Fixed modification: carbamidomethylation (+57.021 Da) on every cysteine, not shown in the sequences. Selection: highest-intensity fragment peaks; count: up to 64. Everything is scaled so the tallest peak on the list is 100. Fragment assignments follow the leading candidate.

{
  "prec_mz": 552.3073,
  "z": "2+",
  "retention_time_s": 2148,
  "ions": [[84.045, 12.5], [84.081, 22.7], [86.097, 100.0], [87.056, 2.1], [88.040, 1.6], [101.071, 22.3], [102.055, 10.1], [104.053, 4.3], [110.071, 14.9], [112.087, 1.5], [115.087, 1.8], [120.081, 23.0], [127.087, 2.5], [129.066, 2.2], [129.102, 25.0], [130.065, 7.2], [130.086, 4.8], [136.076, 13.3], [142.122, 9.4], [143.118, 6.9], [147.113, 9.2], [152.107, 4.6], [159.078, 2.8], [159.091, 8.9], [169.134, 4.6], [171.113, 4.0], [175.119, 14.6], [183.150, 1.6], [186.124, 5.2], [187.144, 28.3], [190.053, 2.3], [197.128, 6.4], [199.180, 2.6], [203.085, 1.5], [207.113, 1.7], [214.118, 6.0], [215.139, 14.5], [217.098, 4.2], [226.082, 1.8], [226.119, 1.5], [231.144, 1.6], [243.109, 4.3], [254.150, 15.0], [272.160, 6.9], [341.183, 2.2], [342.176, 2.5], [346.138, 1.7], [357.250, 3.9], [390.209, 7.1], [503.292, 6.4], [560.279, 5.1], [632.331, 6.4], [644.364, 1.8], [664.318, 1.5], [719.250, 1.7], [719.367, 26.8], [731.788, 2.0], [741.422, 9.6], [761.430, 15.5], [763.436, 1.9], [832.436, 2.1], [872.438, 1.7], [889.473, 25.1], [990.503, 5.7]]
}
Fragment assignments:
- E-H2O immonium, 84.045
- L/I immonium, 86.097
- Q immonium, 101.071
- E immonium, 102.055
- R-NH3 immonium, 112.087
- int. GL-CO, 143.118
- int. TG, 159.078
- int. GL, 171.113
- y1, 175.119
- a2, 187.144
- b2-H2O, 197.128
- b2, 215.139
- b3-H2O, 254.150
- b3, 272.160
- y3, 390.209
- y4, 503.292
- y5, 632.331
- y6, 719.367
- y8-NH3, 872.438
- y8, 889.473
Peptide candidates:
1) LTGLSEISQR, 0.99
Precursor error: +1.6 ppm
Matched intensity: 56%
Bonds covered: 7 of 9
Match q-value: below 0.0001
From protein: Dedicator of cytokinesis protein 10 (DOCK10, Q96BY6)
Species: Homo sapiens
Observed mass: 1102.600 Da
Stretches of unproven order: L1-T2, S8-Q9

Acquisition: Derived from Homo sapiens. Experimental condition: strain: M9-ENL1; material: cell lysate; extract: neutravidin pull-down with biotinylated micheliolide probe. Proteins were digested with trypsin. Fragmentation: HCD; instrument: Q Exactive Plus.